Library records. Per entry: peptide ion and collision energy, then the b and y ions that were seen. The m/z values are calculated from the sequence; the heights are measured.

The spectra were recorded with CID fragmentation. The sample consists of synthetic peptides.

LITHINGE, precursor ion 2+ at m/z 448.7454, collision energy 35
148.060 10 y1
205.082 26 y2
227.175 41 b2
233.145 4 b4 2+
289.687 1 b5 2+
319.125 7 y3
328.223 3 b3
346.708 9 b6 2+
392.203 34 y7 2+
432.209 31 y4
465.282 8 b4
569.268 11 y5
578.366 10 b5
670.315 100 y6
692.409 39 b6
749.430 14 b7
783.400 4 y7

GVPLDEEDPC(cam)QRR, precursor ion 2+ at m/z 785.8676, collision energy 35
416.198 3 y6 2+
480.719 3 y7 2+
482.261 1 b5
545.241 28 y8 2+
602.754 4 y9 2+
611.304 3 b6
698.812 6 b12 2+
707.823 15 y11 2+
716.362 100 y5
740.346 5 b7
757.357 3 y12 2+
831.389 3 y6
855.373 24 b8
1396.616 3 b12
1414.638 1 y11

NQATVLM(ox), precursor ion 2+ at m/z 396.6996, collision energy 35
166.053 100 y1
243.109 12 b2
279.137 74 y2
314.146 4 b3
378.206 81 y3
415.194 1 b4
479.253 38 y4
514.262 8 b5
550.291 56 y5
627.346 11 b6
678.349 2 y6